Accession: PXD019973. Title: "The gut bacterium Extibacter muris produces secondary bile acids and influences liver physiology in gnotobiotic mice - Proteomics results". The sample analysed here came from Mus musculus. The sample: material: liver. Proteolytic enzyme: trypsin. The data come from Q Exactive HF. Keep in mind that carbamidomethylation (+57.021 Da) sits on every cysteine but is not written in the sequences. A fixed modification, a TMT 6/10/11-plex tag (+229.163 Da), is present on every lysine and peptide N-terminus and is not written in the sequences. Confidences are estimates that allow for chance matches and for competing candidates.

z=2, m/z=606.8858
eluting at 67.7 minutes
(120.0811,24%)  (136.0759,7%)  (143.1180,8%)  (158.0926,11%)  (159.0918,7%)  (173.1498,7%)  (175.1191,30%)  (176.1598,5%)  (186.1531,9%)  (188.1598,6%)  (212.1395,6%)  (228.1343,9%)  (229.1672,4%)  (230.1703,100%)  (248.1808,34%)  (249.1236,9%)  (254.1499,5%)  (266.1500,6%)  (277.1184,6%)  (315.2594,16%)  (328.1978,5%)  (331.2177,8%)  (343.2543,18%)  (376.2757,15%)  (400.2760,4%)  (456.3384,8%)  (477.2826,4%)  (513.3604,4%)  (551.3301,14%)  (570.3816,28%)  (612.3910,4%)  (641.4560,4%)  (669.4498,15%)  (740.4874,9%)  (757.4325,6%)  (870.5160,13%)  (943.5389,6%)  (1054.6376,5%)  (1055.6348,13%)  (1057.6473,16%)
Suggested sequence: ILNVAQGIR
Estimated confidence: very high
Elemental formula: C51[13C]4H98N15[15N]O14
Matched intensity: 51%
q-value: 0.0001
Organism: Mus musculus
Neutral mass: 1211.757 Da
Assigned peaks: 158.0926 y1-NH3, 175.1191 y1, 230.1703 intact tag, 315.2594 a1, 328.1978 y3-NH3, 343.2543 b1, 456.3384 b2, 570.3816 b3, 641.4560 a4, 669.4498 b4, 740.4874 b5, 757.4325 y7, 870.5160 y8